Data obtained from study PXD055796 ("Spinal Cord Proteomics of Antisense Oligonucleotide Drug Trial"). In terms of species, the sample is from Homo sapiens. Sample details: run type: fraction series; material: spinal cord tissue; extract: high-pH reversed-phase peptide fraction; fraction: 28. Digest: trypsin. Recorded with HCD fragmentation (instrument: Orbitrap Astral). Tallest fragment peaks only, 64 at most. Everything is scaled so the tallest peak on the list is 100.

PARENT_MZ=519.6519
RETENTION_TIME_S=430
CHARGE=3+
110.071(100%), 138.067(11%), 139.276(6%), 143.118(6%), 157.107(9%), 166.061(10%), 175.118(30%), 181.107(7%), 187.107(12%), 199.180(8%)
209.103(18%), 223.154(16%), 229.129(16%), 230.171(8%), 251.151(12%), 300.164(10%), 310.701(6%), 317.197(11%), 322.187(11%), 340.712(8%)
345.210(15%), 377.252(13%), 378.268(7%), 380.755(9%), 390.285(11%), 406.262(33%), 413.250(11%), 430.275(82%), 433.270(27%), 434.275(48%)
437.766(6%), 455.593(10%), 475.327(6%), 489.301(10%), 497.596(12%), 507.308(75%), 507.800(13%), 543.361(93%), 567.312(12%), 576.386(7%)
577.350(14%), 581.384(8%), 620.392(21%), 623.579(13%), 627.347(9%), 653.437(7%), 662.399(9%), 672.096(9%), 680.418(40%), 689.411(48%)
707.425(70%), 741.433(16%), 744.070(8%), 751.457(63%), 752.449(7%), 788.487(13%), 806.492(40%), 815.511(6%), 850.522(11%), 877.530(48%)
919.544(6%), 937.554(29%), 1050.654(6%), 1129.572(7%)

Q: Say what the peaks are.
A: 110.07: immonium H, 157.11: y1-H2O, 175.12: y1, 181.11: internal-AH-CO, 187.11: internal-SV, 209.10: internal-AH, 223.15: internal-HL-CO, 229.13: y2-NH3, 251.15: internal-HL, 300.16: y3-NH3, 322.19: internal-AHL, 340.71: y6++, 378.27: a1, 406.26: b1, 413.25: y4-NH3, 430.28: y4, 489.30: b2-H2O, 507.31: b2, 507.80: b7++, 543.36: y5, 620.39: b3, 680.42: y6, 689.41: b4-H2O, 707.43: b4, 751.46: y7, 788.49: b5-H2O, 806.49: b5, 850.52: y8, 877.53: b6, 919.54: y9-H2O, 937.55: y9

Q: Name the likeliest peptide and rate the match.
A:
  [TMTpro]-TTISVAHLLAAR 99%

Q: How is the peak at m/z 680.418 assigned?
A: Ion: y6. m/z: 680.418. Corresponds to the last 6 residues (HLLAAR), charge 1+.